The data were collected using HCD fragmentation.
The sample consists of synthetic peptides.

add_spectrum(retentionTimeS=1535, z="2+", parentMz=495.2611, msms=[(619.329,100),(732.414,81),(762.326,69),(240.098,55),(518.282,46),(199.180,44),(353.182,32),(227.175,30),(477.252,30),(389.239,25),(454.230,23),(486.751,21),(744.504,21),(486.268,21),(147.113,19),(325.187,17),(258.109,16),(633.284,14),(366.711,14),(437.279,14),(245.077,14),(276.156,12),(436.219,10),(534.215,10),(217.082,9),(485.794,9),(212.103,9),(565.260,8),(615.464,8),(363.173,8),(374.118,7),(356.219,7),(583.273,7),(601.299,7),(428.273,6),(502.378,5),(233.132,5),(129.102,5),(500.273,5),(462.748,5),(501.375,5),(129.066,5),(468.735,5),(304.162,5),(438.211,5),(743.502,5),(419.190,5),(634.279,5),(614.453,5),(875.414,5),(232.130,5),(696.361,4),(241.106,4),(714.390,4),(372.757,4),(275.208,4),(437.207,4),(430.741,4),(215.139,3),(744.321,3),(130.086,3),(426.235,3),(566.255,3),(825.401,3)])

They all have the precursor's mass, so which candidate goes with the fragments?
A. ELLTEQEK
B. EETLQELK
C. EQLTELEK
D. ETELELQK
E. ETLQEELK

C, namely EQLTELEK. Count of matched b and y ions: 4 for A, 3 for B, 9 for C, 2 for D and 4 for E.

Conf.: 99%
Peak identities:
129.102  y1-H2O+
130.086  y1-NH3+
147.113  y1+
215.139  internal-LT
240.098  b2-H2O+
258.109  b2+
276.156  y2+
353.182  b3-H2O+
366.711  y6++
389.239  y3+
430.741  y7++
454.230  b4-H2O+
486.751  precursor-NH3++
500.273  y4-H2O+
518.282  y4+
583.273  b5-H2O+
619.329  y5+
696.361  b6-H2O+
732.414  y6+
825.401  b7-H2O+